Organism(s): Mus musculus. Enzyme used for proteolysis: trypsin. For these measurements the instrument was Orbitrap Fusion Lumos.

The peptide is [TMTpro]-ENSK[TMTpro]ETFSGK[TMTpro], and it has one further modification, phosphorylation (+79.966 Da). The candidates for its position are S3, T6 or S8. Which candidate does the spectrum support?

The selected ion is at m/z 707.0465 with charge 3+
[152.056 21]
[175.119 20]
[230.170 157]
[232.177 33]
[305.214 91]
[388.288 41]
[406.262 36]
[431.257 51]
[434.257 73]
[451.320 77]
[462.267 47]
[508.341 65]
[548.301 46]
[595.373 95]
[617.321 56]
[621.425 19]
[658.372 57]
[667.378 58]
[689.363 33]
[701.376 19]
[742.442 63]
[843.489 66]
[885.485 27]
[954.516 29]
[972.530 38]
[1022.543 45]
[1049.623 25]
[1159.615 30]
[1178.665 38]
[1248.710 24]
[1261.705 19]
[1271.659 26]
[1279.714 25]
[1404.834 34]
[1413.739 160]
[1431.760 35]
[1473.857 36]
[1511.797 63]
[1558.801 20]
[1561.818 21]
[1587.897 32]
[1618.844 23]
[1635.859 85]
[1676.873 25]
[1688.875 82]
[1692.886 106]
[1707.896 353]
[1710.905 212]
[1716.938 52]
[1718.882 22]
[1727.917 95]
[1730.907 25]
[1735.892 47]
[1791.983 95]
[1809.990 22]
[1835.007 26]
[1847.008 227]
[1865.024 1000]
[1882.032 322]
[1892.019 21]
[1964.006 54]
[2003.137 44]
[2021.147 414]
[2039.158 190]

The location is S3: [TMTpro]-ENS[Phospho]K[TMTpro]ETFSGK[TMTpro]. Localization to S3 is in line with y5 at 843.489, y6 at 972.530 and y7 at 1404.834; localization to T6 is not. A fit to y3 at 595.373, y4 at 742.442 and y5 at 843.489 is obtained with S3 and not with S8.

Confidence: 99%
Peaks accounted for: 305.214 is whole tag | 406.262 is a1 | 434.257 is b1 | 451.320 is y1 | 508.341 is y2 | 548.301 is b2 | 595.373 is y3 | 617.321 is b3-H3PO4 | 701.376 is prec-NH3 3+ | 742.442 is y4 | 843.489 is y5 | 954.516 is y6-H2O | 972.530 is y6 | 1049.623 is b4-H3PO4 | 1178.665 is b5-H3PO4 | 1279.714 is b6-H3PO4 | 1404.834 is y7 | 1473.857 is y8-H3PO4 | 1587.897 is y9-H3PO4